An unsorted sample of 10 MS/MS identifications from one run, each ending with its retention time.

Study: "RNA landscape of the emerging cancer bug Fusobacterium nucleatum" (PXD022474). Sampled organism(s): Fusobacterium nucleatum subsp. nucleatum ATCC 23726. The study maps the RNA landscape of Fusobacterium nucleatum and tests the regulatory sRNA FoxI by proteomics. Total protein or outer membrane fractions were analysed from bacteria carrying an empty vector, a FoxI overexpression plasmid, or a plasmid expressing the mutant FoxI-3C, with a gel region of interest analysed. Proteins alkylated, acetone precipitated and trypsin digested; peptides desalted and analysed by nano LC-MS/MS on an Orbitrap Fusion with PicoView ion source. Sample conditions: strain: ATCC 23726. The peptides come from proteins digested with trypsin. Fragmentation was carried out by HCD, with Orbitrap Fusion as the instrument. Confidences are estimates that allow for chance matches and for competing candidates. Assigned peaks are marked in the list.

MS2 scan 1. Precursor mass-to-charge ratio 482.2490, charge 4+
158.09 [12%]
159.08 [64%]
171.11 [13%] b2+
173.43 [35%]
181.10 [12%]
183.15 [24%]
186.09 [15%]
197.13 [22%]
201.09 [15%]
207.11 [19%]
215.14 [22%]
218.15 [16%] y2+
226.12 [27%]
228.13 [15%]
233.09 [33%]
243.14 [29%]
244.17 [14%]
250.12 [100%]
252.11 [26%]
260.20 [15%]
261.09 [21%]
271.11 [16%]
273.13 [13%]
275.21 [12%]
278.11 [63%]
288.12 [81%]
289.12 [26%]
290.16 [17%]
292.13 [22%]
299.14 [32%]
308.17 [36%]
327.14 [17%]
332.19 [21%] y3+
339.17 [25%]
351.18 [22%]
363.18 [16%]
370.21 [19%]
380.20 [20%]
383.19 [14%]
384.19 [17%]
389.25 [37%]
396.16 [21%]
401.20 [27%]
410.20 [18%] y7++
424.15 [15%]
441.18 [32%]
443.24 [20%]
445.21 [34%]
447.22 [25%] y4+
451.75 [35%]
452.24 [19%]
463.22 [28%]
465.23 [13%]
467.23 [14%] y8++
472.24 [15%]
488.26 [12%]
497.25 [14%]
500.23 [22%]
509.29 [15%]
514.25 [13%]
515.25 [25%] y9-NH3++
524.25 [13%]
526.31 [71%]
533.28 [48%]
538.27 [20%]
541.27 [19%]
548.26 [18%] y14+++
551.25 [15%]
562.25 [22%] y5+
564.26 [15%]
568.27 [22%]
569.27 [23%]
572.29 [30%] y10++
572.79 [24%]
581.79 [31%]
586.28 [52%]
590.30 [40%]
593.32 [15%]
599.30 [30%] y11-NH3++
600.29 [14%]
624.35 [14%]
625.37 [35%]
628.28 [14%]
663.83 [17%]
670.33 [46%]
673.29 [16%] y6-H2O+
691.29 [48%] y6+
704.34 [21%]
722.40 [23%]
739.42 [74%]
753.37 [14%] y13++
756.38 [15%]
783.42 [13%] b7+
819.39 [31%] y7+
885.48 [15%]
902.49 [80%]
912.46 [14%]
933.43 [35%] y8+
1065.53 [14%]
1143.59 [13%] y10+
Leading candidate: LGLHYQAPLNKEDDNAK (near certain, 99%)
Eluted at 22.4 min

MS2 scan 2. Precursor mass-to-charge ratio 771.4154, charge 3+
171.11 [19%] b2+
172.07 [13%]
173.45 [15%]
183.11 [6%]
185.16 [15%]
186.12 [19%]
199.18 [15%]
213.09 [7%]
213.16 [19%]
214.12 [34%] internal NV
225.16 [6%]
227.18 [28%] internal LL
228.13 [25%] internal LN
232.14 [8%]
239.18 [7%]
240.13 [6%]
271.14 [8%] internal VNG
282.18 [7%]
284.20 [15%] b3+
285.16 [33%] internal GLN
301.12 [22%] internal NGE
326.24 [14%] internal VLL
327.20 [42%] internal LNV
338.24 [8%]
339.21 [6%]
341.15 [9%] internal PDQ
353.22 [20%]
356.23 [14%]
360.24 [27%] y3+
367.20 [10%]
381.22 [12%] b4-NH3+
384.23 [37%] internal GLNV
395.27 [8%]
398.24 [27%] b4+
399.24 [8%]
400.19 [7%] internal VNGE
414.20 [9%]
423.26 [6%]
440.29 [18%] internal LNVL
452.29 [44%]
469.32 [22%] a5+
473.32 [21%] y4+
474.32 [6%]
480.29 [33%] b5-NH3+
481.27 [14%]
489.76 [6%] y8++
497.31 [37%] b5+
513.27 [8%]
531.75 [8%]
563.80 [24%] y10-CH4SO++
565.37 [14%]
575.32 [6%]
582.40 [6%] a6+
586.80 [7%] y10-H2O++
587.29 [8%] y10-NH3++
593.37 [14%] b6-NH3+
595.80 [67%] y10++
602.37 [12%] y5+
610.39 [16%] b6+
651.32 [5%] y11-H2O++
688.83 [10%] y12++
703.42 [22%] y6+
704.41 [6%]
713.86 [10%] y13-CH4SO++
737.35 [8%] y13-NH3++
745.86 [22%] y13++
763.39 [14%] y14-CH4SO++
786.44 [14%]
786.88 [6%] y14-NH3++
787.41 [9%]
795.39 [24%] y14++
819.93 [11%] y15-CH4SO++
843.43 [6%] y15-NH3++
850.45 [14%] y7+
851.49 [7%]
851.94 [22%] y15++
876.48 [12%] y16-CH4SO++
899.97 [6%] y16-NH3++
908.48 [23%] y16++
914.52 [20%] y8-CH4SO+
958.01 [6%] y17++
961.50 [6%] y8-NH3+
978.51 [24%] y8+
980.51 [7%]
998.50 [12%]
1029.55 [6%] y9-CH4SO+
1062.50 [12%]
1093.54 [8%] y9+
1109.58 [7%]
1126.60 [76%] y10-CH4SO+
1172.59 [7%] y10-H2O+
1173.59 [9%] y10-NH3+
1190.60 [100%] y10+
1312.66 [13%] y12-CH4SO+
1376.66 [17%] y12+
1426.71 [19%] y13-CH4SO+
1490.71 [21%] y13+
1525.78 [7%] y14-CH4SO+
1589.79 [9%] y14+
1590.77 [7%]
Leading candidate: LGLNVLLVNGEPDQM(ox)TEIGRK (near certain, 99%)
Eluted at 31.1 min

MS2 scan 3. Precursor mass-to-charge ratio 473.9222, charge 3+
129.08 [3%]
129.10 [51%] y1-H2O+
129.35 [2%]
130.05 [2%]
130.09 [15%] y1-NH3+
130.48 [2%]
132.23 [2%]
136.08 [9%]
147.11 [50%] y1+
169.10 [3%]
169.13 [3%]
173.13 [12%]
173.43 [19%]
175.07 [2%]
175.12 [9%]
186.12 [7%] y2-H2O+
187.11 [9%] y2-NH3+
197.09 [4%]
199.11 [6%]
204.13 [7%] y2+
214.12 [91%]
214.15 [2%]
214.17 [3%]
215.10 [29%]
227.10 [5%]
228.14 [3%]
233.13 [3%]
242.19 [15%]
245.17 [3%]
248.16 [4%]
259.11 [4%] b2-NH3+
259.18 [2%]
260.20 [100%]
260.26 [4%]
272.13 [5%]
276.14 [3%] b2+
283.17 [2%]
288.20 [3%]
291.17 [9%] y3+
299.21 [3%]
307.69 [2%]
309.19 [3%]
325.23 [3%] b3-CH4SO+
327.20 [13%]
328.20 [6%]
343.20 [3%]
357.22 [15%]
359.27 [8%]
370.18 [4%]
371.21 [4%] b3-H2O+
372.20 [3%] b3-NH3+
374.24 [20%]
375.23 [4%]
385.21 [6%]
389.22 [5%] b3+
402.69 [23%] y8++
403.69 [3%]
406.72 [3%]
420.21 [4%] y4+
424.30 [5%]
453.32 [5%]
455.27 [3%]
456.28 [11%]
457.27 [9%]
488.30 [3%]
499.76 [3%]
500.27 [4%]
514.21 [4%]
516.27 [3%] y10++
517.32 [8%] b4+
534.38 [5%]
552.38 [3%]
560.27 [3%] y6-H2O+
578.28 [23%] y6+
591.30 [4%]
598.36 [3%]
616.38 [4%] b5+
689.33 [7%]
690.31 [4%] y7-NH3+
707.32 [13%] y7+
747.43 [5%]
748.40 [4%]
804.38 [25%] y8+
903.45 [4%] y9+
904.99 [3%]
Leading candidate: KM(ox)IKVPEGTESGK (near certain, 99%)
Eluted at 16.9 min

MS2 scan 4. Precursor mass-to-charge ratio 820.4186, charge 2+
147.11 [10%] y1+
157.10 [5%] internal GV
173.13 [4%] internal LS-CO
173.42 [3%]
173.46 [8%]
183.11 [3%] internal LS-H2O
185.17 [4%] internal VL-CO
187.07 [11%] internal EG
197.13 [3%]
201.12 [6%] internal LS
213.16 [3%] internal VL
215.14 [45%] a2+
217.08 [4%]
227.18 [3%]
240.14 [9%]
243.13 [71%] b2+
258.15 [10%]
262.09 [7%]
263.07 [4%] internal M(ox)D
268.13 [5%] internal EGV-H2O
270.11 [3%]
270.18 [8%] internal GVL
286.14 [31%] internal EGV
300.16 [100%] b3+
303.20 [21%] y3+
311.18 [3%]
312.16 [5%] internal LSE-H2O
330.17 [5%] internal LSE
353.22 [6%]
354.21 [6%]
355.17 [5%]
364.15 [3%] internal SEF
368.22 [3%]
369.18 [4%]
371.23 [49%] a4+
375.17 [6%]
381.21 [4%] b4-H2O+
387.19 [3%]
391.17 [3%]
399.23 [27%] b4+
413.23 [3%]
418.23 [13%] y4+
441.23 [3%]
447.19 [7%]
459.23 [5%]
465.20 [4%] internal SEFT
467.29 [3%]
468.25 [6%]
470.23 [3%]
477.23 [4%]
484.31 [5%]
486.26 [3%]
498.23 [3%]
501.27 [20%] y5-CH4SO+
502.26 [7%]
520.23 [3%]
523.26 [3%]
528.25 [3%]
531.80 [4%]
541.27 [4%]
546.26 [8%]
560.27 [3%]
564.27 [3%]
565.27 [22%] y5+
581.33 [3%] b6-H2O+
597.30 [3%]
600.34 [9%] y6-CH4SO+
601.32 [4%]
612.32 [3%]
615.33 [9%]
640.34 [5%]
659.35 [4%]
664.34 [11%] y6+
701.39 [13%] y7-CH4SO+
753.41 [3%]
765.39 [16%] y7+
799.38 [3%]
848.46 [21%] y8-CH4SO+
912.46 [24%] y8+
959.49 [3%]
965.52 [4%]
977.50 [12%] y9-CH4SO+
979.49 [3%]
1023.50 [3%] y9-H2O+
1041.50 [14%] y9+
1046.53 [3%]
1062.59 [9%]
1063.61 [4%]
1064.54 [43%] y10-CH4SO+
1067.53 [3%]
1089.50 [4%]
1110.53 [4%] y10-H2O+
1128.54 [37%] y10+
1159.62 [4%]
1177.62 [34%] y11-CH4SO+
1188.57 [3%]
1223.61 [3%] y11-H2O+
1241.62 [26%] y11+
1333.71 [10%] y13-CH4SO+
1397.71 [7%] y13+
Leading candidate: IEGVLSEFTVM(ox)DGVK (near certain, 99%)
Eluted at 32.3 min

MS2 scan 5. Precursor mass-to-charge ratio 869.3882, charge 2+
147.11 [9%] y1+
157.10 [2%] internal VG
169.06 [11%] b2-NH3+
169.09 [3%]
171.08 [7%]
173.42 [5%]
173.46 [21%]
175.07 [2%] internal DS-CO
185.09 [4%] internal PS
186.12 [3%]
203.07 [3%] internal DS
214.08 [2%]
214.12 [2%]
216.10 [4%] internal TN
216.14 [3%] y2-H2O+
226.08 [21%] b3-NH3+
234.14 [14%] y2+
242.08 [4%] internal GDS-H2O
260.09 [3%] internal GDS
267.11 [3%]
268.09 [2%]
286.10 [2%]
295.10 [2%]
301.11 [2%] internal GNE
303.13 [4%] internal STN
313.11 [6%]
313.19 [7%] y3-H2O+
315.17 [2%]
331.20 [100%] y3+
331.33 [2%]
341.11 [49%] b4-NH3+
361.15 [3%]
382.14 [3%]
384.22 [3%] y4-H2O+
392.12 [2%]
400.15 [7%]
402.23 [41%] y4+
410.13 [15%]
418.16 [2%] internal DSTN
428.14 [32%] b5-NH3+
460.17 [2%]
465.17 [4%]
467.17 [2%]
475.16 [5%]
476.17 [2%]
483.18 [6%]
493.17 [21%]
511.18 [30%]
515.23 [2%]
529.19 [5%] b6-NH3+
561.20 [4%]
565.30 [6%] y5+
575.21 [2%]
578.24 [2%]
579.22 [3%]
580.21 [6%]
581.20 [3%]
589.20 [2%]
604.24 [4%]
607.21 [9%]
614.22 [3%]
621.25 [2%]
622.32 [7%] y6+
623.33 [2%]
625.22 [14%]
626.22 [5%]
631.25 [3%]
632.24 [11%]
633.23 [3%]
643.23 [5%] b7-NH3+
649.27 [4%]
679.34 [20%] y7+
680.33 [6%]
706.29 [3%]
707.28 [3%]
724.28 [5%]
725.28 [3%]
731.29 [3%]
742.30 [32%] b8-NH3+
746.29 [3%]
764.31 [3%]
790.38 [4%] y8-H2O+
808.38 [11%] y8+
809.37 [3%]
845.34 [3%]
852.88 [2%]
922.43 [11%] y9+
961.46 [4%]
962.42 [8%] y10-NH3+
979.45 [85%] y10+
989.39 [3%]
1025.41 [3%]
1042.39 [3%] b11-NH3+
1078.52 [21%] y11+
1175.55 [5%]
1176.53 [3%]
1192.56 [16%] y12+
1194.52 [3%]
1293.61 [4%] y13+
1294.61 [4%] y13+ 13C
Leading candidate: ANGDSTNVGNEGGYAPSK (near certain, 98%)
Eluted at 21.7 min

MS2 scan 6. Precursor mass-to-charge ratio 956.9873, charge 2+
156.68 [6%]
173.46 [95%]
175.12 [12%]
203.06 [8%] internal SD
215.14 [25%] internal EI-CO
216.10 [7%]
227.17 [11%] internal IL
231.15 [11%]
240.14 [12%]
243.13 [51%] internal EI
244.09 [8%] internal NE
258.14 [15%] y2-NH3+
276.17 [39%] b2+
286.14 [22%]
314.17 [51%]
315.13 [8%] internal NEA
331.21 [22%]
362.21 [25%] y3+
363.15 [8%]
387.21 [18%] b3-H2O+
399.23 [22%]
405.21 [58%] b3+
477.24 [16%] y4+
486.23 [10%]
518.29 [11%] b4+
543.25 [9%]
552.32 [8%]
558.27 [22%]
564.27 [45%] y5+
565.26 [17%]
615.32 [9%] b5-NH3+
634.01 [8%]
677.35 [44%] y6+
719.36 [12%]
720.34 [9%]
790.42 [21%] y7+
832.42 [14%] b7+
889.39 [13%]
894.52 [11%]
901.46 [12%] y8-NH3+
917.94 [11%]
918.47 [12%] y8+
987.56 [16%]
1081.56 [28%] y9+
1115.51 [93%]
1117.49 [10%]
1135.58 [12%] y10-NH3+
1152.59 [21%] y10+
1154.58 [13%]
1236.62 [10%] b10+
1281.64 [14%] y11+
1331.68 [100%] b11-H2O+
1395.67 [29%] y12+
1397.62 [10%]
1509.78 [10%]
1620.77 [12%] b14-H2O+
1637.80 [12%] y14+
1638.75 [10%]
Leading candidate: FKEINEAYQILSDSQK (near certain, 99%)
Eluted at 29.5 min

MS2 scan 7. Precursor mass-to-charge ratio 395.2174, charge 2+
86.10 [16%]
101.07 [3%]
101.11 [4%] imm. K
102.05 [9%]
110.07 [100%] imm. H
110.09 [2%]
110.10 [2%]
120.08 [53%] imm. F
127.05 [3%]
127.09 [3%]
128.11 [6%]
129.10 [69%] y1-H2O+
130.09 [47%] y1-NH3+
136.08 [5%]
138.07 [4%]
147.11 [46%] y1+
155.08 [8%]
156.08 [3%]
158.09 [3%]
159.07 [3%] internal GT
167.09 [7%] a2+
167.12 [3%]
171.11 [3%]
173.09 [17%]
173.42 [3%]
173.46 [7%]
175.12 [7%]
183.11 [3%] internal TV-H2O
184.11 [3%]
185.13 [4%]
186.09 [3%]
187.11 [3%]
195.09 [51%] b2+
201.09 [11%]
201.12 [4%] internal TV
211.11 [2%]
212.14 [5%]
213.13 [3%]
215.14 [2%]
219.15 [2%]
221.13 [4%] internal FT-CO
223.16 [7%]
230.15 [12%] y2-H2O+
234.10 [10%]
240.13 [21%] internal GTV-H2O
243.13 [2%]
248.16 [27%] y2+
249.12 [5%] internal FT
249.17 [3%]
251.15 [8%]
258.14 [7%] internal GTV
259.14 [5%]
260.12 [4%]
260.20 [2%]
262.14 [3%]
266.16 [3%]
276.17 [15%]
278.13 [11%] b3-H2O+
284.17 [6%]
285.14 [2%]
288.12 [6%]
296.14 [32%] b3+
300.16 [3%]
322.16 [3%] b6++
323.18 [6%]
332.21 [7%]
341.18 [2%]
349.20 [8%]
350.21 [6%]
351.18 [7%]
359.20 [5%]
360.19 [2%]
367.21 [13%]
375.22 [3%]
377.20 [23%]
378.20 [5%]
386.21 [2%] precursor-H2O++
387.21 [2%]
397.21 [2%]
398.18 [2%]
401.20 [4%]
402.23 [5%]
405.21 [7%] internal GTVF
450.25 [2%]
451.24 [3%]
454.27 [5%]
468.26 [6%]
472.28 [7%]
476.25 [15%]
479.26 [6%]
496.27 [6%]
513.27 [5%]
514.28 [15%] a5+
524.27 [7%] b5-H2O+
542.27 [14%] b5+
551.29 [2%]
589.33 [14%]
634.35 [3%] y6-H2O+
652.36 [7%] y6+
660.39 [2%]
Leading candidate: HGTVFTK (very likely, 95%)
Eluted at 17.2 min

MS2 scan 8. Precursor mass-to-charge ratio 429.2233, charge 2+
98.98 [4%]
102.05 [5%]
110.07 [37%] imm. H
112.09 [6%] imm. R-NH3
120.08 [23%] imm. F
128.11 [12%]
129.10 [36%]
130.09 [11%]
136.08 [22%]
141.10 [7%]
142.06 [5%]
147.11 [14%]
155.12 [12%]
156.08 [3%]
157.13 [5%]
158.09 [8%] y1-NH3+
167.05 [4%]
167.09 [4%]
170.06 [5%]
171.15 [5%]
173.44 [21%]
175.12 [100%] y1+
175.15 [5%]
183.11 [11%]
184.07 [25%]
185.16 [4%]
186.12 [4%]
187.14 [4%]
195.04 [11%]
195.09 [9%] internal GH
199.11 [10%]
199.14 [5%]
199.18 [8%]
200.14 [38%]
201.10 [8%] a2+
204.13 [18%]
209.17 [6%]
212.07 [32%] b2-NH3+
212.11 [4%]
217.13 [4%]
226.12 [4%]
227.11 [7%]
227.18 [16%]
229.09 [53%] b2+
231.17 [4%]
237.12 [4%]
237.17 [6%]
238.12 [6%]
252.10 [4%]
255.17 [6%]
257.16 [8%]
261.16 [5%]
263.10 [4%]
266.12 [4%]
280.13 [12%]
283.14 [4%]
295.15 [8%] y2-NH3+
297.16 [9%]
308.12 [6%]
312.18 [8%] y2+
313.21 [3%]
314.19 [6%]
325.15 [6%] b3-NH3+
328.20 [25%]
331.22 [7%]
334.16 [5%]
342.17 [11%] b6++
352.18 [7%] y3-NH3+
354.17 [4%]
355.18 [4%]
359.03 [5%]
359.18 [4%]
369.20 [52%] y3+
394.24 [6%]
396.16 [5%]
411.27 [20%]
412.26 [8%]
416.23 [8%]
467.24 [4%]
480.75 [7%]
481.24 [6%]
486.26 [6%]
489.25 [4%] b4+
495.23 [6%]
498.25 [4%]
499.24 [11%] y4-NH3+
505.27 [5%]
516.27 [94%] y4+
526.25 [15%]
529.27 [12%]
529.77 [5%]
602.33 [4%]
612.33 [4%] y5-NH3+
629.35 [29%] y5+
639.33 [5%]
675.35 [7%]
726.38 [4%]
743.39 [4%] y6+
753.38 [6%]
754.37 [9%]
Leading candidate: NNIFGHR (near certain, 99%)
Eluted at 20.5 min

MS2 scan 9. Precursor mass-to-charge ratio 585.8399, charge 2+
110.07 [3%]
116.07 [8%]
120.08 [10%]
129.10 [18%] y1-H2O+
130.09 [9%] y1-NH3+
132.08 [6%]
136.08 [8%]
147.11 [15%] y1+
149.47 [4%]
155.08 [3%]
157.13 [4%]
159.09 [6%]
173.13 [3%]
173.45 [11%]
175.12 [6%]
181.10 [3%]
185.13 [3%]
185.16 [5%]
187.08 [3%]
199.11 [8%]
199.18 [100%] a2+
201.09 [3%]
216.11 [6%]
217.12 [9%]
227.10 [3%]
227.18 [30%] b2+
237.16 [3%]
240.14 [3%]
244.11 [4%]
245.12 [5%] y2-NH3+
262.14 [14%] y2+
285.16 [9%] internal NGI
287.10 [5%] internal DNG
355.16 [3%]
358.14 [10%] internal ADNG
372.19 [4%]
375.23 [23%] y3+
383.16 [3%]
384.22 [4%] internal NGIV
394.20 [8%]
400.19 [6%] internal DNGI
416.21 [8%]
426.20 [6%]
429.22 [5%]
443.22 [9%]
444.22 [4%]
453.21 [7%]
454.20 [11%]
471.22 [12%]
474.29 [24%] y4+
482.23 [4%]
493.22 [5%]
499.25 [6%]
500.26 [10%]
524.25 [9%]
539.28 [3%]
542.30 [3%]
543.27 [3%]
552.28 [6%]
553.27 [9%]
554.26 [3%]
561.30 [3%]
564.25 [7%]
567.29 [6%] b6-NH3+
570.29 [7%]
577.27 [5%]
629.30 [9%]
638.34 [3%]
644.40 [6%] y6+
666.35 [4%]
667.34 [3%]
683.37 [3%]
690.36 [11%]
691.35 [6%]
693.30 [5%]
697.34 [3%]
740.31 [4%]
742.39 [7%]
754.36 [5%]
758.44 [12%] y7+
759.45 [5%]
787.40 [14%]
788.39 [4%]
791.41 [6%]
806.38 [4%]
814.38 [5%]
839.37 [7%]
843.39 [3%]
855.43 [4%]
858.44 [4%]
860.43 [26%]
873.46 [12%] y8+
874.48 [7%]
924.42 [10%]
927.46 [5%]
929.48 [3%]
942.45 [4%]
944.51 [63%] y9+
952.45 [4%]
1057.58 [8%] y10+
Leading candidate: IIADNGIVLDK (near certain, 99%)
Eluted at 27.0 min

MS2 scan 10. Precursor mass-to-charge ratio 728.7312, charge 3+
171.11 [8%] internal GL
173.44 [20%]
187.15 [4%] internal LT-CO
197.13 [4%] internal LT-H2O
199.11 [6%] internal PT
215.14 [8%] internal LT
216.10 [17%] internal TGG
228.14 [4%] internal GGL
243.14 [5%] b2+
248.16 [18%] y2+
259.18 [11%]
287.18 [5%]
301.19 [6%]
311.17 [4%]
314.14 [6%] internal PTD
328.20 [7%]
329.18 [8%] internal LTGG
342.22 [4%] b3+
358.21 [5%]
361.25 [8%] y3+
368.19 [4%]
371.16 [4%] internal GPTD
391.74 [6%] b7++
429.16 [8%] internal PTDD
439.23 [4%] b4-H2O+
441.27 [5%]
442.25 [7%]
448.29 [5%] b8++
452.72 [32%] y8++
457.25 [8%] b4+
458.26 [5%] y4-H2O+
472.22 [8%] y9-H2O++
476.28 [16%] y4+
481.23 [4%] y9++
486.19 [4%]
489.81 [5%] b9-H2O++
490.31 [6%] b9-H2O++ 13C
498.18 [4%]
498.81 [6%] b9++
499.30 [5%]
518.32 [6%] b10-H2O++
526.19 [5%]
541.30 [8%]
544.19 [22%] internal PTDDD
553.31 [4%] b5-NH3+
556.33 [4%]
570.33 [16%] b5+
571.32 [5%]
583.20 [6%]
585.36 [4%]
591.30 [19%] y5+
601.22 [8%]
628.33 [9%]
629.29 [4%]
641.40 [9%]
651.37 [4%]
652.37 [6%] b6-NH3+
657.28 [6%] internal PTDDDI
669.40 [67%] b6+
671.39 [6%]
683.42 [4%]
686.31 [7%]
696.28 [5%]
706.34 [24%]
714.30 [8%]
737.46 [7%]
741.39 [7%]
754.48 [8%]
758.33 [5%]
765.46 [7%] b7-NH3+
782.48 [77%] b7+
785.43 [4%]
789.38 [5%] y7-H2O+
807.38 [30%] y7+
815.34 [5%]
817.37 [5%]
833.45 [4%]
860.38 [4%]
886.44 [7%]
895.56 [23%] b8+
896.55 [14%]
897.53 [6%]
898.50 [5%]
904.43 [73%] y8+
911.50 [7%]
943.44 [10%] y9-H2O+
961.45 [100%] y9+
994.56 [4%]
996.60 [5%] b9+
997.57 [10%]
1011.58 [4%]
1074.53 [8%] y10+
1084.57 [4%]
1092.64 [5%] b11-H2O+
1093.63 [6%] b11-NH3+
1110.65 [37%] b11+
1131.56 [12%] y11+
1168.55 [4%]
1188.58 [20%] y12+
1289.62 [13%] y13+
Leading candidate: KNVDLVILTGGLGPTDDDITK (near certain, 99%)
Eluted at 31.8 min